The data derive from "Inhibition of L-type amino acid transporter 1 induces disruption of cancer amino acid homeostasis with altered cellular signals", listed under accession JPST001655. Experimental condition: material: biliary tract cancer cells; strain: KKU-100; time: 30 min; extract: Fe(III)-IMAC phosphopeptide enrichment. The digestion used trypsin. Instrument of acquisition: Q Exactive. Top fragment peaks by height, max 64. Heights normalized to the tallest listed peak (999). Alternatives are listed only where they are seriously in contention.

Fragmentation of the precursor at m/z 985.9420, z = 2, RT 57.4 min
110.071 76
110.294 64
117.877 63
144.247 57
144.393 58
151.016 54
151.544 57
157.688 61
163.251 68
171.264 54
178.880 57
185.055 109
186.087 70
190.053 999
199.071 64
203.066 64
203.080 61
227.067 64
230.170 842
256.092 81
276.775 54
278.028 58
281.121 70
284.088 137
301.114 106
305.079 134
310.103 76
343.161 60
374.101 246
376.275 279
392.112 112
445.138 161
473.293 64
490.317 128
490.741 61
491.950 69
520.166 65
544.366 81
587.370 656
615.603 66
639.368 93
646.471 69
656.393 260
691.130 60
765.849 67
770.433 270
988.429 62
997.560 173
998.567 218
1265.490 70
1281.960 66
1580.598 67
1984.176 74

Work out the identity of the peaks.
185.055 int DS-H2O, 186.087 int GQ, 190.053 b1, 203.066 int DS, 230.170 intact tag, 301.114 int GQD, 305.079 b2, 343.161 int DIN, 374.101 b3-H2O, 376.275 y1, 392.112 b3, 445.138 b4-H2O, 473.293 y2-NH3, 490.317 y2, 520.166 b5, 587.370 y3, 656.393 y4-H3PO4, 770.433 y5-H3PO4, 997.560 y7-H3PO4, 998.567 y7-H3PO4 13C

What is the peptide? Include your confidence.
(+42.01)-M(+15.99)DSAGQDINLNS(+79.97)PNK(+229.16)
Certainty: 0.99

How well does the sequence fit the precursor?
The calculated m/z equals 985.9400; accordingly, the error equals +2.0 ppm.

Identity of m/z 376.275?
That peak, m/z 376.275, is y1: the last residue (K), charge 1+.